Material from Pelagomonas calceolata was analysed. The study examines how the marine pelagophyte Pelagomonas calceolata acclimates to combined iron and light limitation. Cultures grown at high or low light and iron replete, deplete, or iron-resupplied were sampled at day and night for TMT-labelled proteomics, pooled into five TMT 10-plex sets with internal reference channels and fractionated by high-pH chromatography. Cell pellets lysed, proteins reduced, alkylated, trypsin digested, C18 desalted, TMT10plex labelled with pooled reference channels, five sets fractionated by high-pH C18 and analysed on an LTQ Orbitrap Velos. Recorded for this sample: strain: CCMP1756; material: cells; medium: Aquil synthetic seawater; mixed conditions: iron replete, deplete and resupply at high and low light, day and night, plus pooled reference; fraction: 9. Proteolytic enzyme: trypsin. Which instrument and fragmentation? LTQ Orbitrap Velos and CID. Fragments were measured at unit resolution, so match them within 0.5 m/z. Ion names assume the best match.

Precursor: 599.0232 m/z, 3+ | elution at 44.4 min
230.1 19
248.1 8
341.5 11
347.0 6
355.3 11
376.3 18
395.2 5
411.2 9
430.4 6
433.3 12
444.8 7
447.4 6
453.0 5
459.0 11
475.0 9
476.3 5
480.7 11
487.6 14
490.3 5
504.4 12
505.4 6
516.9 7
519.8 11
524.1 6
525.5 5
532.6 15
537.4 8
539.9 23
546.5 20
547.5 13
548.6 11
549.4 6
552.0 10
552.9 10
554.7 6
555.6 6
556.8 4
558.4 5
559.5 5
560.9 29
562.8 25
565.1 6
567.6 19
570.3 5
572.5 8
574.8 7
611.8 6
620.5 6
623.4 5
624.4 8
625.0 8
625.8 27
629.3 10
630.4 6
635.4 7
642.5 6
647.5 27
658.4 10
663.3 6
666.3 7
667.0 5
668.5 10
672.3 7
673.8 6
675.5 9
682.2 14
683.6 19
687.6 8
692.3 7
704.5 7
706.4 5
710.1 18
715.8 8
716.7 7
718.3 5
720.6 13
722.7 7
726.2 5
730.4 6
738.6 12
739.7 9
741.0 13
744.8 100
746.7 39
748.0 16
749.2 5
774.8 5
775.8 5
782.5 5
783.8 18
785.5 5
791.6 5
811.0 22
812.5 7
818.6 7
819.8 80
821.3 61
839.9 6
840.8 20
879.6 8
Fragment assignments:
376.3  y1+
430.4  b2+
433.3  y2+
459.0  b4++
487.6  b5++
546.5  y3+
560.9  b6++
658.4  y4-NH3+
675.5  y4+
682.2  b8++
683.6  y8++
748.0  y9++
879.6  y6+
Peptide call: [+229.1629]-AEK[+229.1629]EGFELGK[+229.1629]
Conf.: very high, 99%
Next best: none found
PTMs: a TMT 6/10/11-plex tag on the N-terminus, a TMT 6/10/11-plex tag on K3 and a TMT 6/10/11-plex tag on K10
Molecular formula: C73[13C]12H138N15[15N]3O23
Mass error: -1.0 ppm
Bond coverage: 8 of 9
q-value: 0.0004
Organism: Pelagomonas calceolata